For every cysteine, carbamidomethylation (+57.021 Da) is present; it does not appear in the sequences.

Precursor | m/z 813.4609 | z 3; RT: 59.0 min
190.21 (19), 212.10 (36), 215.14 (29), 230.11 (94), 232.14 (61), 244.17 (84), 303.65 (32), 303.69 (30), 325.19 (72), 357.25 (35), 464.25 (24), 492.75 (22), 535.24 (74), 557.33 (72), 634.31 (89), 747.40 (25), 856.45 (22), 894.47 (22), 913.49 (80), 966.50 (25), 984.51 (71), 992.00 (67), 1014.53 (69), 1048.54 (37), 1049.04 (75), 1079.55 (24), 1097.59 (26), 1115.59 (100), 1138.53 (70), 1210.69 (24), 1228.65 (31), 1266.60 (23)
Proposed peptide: TALQNAASVAGLLLTTDAAVAELPK
Match confidence: good
Modified residues: none
Elemental formula: C107H184N28O36
Precursor mass error: +7.4 ppm
Intensity explained: 51%
Precursor neutral mass: 2437.361 Da
Order not fixed by the main ion series: T1-V9, A10-G11, D17-V20, A21-E22, P24-K25
Ion assignments:
244.17  y2
357.25  y3
557.33  y5
913.49  y9
1014.53  y10
1115.59  y11
1228.65  y12
856.45  b9
984.51  b11
1097.59  b12
1210.69  b13
966.50  b11-H2O
212.10  internal AAS-H2O
215.14  internal LT
230.11  internal AAS

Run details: Sample species: Burkholderia sp. H5.7(2011). Two Burkholderia strains isolated from uranium-contaminated soil were grown in microcosms with or without uranyl nitrate to study how they cope with uranium stress. Cell proteomes from treated and untreated cultures at day 1, the time of maximum uranium depletion, were compared by label-free shotgun proteomics alongside genome sequencing. Protease: trypsin. The mass spectrometer was Q Exactive.